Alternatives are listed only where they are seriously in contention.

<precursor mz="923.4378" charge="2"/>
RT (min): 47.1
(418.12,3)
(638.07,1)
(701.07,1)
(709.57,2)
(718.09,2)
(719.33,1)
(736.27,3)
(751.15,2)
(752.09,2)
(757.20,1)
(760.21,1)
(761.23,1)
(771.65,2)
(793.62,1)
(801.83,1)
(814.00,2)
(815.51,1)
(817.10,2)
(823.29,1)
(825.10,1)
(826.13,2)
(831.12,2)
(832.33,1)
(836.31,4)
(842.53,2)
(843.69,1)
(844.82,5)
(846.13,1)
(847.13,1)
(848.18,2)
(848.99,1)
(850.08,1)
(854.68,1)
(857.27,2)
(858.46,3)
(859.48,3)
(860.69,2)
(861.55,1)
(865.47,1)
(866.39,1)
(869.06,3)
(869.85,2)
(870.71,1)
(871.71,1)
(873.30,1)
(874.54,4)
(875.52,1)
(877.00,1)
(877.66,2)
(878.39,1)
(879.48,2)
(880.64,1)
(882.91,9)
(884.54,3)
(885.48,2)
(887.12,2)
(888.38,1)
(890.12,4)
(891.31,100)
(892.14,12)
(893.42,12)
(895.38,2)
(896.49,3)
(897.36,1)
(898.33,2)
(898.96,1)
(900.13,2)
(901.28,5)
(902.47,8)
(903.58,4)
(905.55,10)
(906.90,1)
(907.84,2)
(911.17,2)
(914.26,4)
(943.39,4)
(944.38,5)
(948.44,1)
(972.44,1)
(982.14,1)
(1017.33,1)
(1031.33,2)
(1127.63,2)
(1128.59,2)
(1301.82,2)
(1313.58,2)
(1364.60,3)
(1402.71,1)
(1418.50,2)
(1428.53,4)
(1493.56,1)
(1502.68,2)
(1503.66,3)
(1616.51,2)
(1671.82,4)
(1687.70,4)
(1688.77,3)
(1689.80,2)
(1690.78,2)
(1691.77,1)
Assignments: 418.12 [y3 +ENR] | 1428.53 [b11] | 1671.82 [b13 +EN]
Proposed peptide: [TMT6plex]-GTSYLM[Oxidation]MGQVDENR
Confidence: 0.80
Could also be: [TMT6plex]-GTSYLMM[Oxidation]GQVDENR - 0.10
Measured neutral mass: 1844.861 Da

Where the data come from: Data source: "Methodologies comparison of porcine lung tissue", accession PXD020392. Species sampled: Sus scrofa domesticus. Recorded for this sample: material: lung tissue; tmt mix: control and hydrogen sulfide inhalation lung samples; fraction: fraction 4. The protein sample was treated with trypsin for digestion. Acquired on Orbitrap Fusion Lumos with CID. Low-resolution MS/MS; allow 0.5 m/z on fragment masses.